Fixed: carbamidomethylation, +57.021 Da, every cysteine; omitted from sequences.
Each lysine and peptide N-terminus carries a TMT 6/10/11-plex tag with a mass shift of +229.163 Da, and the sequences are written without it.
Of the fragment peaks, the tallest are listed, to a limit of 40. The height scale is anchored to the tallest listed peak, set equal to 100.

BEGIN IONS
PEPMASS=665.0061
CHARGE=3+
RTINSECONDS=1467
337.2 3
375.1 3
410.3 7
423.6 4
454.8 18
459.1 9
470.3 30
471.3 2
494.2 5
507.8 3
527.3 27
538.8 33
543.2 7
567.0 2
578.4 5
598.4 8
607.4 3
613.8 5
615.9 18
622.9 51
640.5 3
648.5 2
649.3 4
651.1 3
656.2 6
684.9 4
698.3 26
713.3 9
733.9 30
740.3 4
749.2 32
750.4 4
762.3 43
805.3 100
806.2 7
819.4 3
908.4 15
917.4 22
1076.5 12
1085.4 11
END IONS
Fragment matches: 470.3 = y4 | 527.3 = y5 +G | 598.4 = y6 +A | 740.3 = y8 +AA | 908.4 = y10 +PA | 454.8 = y10++ | 1076.5 = y12 +PA | 538.8 = y12++ | 622.9 = y14++ +PA | 749.2 = b5 | 917.4 = b7 +PA | 1085.4 = b9 +PA | 733.9 = b14++ | 762.3 = b15++ +G | 819.4 = b7-H3PO4 | 494.2 = b9-H3PO4++ | 578.4 = b11-H3PO4++ | 684.9 = b14-H3PO4++ | 713.3 = b15-H3PO4++ | 471.3 = y4 isotope | 750.4 = b5 isotope
Sequences that fit: {"SPS(+79.97)PAPAPAPAAAAGPPTR": "75%", "S(+79.97)PSPAPAPAPAAAAGPPTR": "15%"}
Source protein: Splicing factor, arginine/serine-rich 19 (SCAF1, Q9H7N4)
Organism: Homo sapiens

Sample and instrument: This one is from Homo sapiens. The study examines how short (3 h) amino acid withdrawal remodels the phosphoproteome of cytosolic and nuclear fractions of HEK293T cells. Fractionated samples from fed and starved cells were combined by TMT labelling, enriched for phosphopeptides and split into high-pH fractions. Experimental condition: strain: HEK293T; material: cells; extract: phosphopeptide enrichment (Fe-NTA); fraction: 4. Peptides were produced with trypsin as the protease. Note that the data were acquired on Orbitrap Fusion Lumos with CID fragmentation. The fragment scans are low resolution (about ±0.5 m/z).